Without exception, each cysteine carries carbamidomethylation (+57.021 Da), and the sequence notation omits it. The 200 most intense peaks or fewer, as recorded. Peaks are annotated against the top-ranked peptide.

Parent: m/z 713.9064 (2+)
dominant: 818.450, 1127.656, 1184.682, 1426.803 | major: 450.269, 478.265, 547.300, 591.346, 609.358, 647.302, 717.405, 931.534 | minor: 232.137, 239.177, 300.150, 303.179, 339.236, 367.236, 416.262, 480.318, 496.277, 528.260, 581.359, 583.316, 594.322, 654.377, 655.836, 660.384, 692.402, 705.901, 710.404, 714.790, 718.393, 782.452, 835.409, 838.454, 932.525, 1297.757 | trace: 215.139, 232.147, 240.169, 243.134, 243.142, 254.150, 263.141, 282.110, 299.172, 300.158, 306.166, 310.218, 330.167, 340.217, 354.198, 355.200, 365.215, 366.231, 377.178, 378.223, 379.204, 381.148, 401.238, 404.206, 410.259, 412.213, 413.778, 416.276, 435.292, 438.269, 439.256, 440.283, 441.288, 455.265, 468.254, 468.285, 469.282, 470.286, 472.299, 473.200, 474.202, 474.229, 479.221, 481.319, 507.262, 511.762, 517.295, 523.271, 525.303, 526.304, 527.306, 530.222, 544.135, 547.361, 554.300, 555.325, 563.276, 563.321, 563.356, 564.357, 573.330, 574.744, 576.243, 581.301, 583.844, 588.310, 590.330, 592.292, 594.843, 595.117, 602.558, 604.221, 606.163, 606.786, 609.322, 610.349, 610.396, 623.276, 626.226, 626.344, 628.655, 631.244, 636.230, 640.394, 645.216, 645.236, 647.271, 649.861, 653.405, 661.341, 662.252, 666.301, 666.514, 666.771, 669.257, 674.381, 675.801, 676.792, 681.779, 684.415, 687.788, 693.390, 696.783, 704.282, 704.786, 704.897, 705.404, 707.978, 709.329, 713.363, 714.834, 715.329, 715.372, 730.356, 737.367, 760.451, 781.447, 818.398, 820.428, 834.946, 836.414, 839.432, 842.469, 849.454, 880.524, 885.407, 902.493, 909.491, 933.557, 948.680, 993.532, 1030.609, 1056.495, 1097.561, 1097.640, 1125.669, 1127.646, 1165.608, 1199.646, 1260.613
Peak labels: y2 at 232.14, y3 at 303.18, y4 at 416.26, y5 at 547.30, y6 at 660.38, y7 at 717.41, y8 at 818.45, y9 at 931.53, y10 at 1030.61, y11 at 1127.66, y12 at 1184.68, y13 at 1297.76, b2 at 243.13, b3 at 300.16, b5 at 496.28, b6 at 609.36, b7 at 710.40, b9 at 880.52, y11-H2O++ at 555.33, y12-H2O++ at 583.84, b4-H2O at 379.20, b5-H2O at 478.27, b6-H2O at 591.35, b7-H2O at 692.40, b10-H2O at 993.53, a2 at 215.14, a6 at 581.36, p-H2O++ at 704.90, p at 1426.80, internal GPV at 254.15, internal LGPV at 367.24, p-H2O++ iso1 at 705.40
Possible identities: {"ELGPVITGLMLAGR": 0.99}
Mods: none | Calculated monoisotopic mass: 1425.8014 Da | Error: -2.2 ppm | Intensity explained: 58% | Cleavages seen: 12 of 13 | Observed mass: 1425.798 Da | Stretches of unproven order: G13-R14

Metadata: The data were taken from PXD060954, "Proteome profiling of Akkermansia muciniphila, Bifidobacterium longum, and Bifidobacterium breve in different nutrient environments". Source species: Akkermansia muciniphila ATCC BAA-835. Sample conditions: strain: ATCC BAA-835; treatment: monoculture; medium: BHI base medium; material: cell pellet; time: 24 h. Proteins were subjected to digestion with trypsin. The peptides were measured on timsTOF Pro.